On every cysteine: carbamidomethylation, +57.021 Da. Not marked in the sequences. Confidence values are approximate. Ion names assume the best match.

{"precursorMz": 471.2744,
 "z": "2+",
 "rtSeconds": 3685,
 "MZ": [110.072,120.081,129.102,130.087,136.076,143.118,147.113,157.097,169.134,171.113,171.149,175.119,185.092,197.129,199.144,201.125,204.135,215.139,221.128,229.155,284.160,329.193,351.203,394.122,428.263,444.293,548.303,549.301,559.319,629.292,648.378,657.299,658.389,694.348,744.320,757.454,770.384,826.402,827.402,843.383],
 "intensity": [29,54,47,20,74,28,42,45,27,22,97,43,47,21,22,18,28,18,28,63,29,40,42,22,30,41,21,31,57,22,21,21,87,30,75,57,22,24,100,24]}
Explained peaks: {"157.097": "a2", "175.119": "y1", "185.092": "b2", "284.160": "b3", "444.293": "y4", "559.319": "y5", "658.389": "y6", "757.454": "y7"}
Best hit: SPVVDGIVR [99%]
Chemical formula: C41H72N12O13; Monoisotopic mass: 940.5342 Da; Matched intensity: 26%; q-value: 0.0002; Taxon: Candida albicans; Precursor neutral mass: 940.534 Da; Order not shown by the fragments: S1-P2, G6-V8
Apparently also in the isolation window: VVDYDFGK (2+, m/z 471.73): y1 147.113, b2 199.144, y2 204.135, y3 351.203, y5 629.292, y6 744.320, y7 843.383

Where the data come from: The digestion used trypsin. The data were collected using HCD fragmentation.